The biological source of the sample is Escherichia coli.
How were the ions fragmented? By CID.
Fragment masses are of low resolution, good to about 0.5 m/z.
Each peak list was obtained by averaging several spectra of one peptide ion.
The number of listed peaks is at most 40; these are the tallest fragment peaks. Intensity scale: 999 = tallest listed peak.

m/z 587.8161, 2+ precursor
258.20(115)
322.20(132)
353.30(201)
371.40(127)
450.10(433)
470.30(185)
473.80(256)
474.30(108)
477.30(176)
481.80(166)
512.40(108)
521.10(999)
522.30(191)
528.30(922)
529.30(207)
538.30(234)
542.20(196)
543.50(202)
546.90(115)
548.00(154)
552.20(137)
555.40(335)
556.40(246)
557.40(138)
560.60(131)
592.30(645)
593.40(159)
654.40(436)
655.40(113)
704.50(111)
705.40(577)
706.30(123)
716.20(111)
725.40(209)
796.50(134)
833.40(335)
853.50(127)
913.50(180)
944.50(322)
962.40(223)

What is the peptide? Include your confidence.
VLEQIAAQM(+15.99)R - 0.99

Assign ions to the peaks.
y2 322.20, y3 450.10, y4 521.10, y5 592.30, y6 705.40, y6(2+) 353.30, y7 833.40, y8 962.40, y8(2+) 481.80, y9(2+) 538.30, b4 470.30, b6 654.40, b7 725.40, b8 853.50, y5 isotope 593.40, b6 isotope 655.40, y6 isotope 706.30

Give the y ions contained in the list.
y2, y3, y4, y5, y6, y7, y8 and y9.